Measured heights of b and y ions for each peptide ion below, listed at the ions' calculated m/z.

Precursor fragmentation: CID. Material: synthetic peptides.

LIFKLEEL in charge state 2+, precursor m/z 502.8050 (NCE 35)
```
227.175 / 3 = b2;
261.145 / 17 = y2;
316.187 / 1 = y5++;
374.244 / 10 = b3;
390.187 / 8 = y3;
437.258 / 100 = b7++;
446.263 / 15 = y7++;
502.339 / 1 = b4;
503.271 / 1 = y4;
615.423 / 4 = b5;
631.366 / 16 = y5;
744.465 / 55 = b6;
778.435 / 11 = y6;
873.508 / 50 = b7;
891.519 / 12 = y7
```

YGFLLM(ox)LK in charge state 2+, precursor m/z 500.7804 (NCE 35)
```
147.113 / 7 = y1;
221.092 / 33 = b2;
260.197 / 12 = y2;
317.204 / 5 = y5++;
368.160 / 50 = b3;
390.738 / 33 = y6++;
407.232 / 33 = y3;
419.249 / 6 = y7++;
481.245 / 51 = b4;
520.316 / 100 = y4;
594.329 / 14 = b5;
633.400 / 87 = y5;
741.364 / 13 = b6;
780.469 / 68 = y6;
837.490 / 38 = y7;
854.448 / 17 = b7
```

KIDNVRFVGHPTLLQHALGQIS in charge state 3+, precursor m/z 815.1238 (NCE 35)
```
242.186 / 1 = b2;
347.193 / 2 = y3;
357.213 / 5 = b3;
363.201 / 1 = y7++;
404.214 / 4 = y4;
427.230 / 1 = y8++;
437.251 / 1 = b7++;
471.256 / 2 = b4;
486.785 / 3 = b8++;
515.296 / 3 = b9++;
517.298 / 7 = y5;
540.314 / 2 = y10++;
570.325 / 18 = b5;
583.825 / 76 = b10++;
588.335 / 4 = y6;
632.352 / 8 = b11++;
639.364 / 8 = y12++;
682.875 / 9 = b12++;
707.894 / 3 = y13++;
725.394 / 20 = y7;
726.426 / 15 = b6;
739.417 / 13 = b13++;
795.959 / 15 = b14++;
853.453 / 6 = y8;
859.473 / 1 = y16++;
859.989 / 36 = b15++;
873.494 / 1 = b7;
928.518 / 46 = b16++;
937.523 / 4 = y17++;
964.037 / 65 = b17++;
966.537 / 9 = y9;
972.562 / 6 = b8;
987.058 / 3 = y18++;
1020.579 / 100 = b18++;
1029.584 / 6 = b9;
1044.079 / 8 = y19++;
1049.089 / 43 = b19++;
1079.621 / 6 = y10;
1101.593 / 18 = y20++;
1113.119 / 88 = b20++;
1158.135 / 19 = y21++;
1166.643 / 31 = b10;
1169.661 / 5 = b21++;
1180.668 / 3 = y11;
1263.696 / 1 = b11;
1277.721 / 20 = y12;
1364.743 / 1 = b12;
1414.780 / 1 = y13;
1471.802 / 1 = y14;
1570.870 / 1 = y15;
1590.911 / 1 = b14
```

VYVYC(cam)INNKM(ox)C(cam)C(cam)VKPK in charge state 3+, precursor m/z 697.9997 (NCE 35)
```
236.168 / 2 = y4++;
244.166 / 4 = y2;
263.139 / 13 = b2;
316.183 / 1 = y5++;
362.207 / 4 = b3;
372.261 / 2 = y3;
396.199 / 4 = y6++;
469.716 / 2 = y7++;
471.329 / 1 = y4;
525.271 / 4 = b4;
577.787 / 7 = b9++;
590.785 / 7 = y9++;
631.360 / 4 = y5;
647.807 / 6 = y10++;
651.305 / 3 = b10++;
685.301 / 6 = b5;
704.349 / 2 = y11++;
731.320 / 2 = b11++;
784.364 / 20 = y12++;
791.390 / 20 = y6;
798.385 / 2 = b6;
811.335 / 3 = b12++;
865.896 / 66 = y13++;
912.428 / 2 = b7;
915.430 / 100 = y14++;
924.917 / 3 = b14++;
938.426 / 4 = y7;
973.443 / 2 = b15++;
996.962 / 16 = y15++;
1026.471 / 1 = b8;
1066.521 / 1 = y8;
1154.566 / 1 = b9;
1180.563 / 1 = y9;
1294.606 / 1 = y10;
1301.602 / 1 = b10;
1407.691 / 1 = y11;
1461.632 / 1 = b11;
1720.731 / 1 = b13
```

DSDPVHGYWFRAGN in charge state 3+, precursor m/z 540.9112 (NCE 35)
```
190.082 / 1 = y2;
203.066 / 7 = b2;
209.114 / 1 = y4++;
261.119 / 1 = y3;
282.648 / 3 = y5++;
318.093 / 5 = b3;
326.140 / 1 = b6++;
375.688 / 6 = y6++;
415.146 / 1 = b4;
417.220 / 5 = y4;
436.183 / 5 = b8++;
457.219 / 1 = y7++;
485.730 / 2 = y8++;
514.214 / 2 = b5;
529.222 / 18 = b9++;
554.260 / 2 = y9++;
564.289 / 15 = y5;
602.757 / 2 = b10++;
603.794 / 3 = y10++;
651.273 / 2 = b6;
652.320 / 84 = y11++;
680.807 / 4 = b11++;
708.295 / 1 = b7;
709.834 / 100 = y12++;
716.326 / 3 = b12++;
744.836 / 8 = b13++;
750.368 / 8 = y6;
753.350 / 3 = y13++;
871.358 / 4 = b8;
913.432 / 1 = y7;
970.453 / 1 = y8;
1057.437 / 1 = b9;
1107.512 / 1 = y9;
1206.580 / 1 = y10
```

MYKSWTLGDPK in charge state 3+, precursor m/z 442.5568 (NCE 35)
```
147.113 / 1 = y1;
180.100 / 1 = y3++;
212.107 / 1 = b3++;
244.166 / 41 = y2;
255.623 / 1 = b4++;
265.153 / 1 = y5++;
295.111 / 4 = b2;
315.676 / 1 = y6++;
348.662 / 1 = b5++;
359.193 / 1 = y3;
399.186 / 3 = b6++;
408.716 / 1 = y7++;
416.214 / 4 = y4;
423.206 / 1 = b3;
452.232 / 1 = y8++;
455.728 / 2 = b7++;
510.238 / 1 = b4;
516.280 / 2 = y9++;
529.298 / 3 = y5;
541.752 / 100 = b9++;
590.279 / 1 = b10++;
597.811 / 14 = y10++;
630.346 / 1 = y6;
696.317 / 2 = b5;
797.365 / 2 = b6;
816.425 / 1 = y7;
903.457 / 1 = y8;
910.449 / 1 = b7;
967.471 / 1 = b8;
1082.498 / 1 = b9
```

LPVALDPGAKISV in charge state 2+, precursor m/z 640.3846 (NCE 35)
```
205.118 / 4 = y2;
211.144 / 3 = b2;
310.213 / 6 = b3;
318.202 / 2 = y3;
336.208 / 1 = y7++;
381.250 / 14 = b4;
393.721 / 1 = y8++;
446.297 / 5 = y4;
450.263 / 2 = y9++;
481.787 / 5 = b10++;
485.782 / 1 = y10++;
494.334 / 15 = b5;
517.334 / 2 = y5;
535.316 / 2 = y11++;
538.329 / 21 = b11++;
574.356 / 2 = y6;
581.845 / 27 = b12++;
583.843 / 22 = y12++;
609.361 / 90 = b6;
671.409 / 100 = y7;
706.413 / 1 = b7;
763.435 / 1 = b8;
786.436 / 25 = y8;
834.472 / 15 = b9;
899.520 / 12 = y9;
962.567 / 18 = b10;
970.557 / 17 = y10;
1069.625 / 8 = y11;
1075.651 / 19 = b11;
1162.683 / 2 = b12;
1166.678 / 1 = y12
```

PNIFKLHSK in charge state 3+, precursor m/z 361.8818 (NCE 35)
```
147.113 / 5 = y1;
186.106 / 8 = y3++;
212.103 / 53 = b2;
234.145 / 20 = y2;
242.648 / 32 = y4++;
300.679 / 3 = b5++;
306.695 / 7 = y5++;
325.187 / 31 = b3;
371.204 / 31 = y3;
380.229 / 37 = y6++;
425.750 / 27 = b7++;
436.771 / 72 = y7++;
469.266 / 34 = b8++;
472.255 / 13 = b4;
484.288 / 59 = y4;
493.793 / 100 = y8++;
600.350 / 9 = b5;
612.383 / 15 = y5;
713.434 / 1 = b6;
759.451 / 17 = y6;
850.493 / 1 = b7
```

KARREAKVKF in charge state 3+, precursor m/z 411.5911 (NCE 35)
```
166.086 / 8 = y1;
200.139 / 1 = b2;
256.674 / 2 = b4++;
294.181 / 3 = y2;
296.694 / 1 = y5++;
321.196 / 2 = b5++;
356.714 / 100 = b6++;
361.216 / 1 = y6++;
393.250 / 8 = y3;
420.762 / 4 = b7++;
470.296 / 6 = b8++;
517.317 / 1 = y8++;
534.343 / 64 = b9++;
552.835 / 2 = y9++;
592.382 / 1 = y5;
721.424 / 1 = y6;
939.585 / 1 = b8
```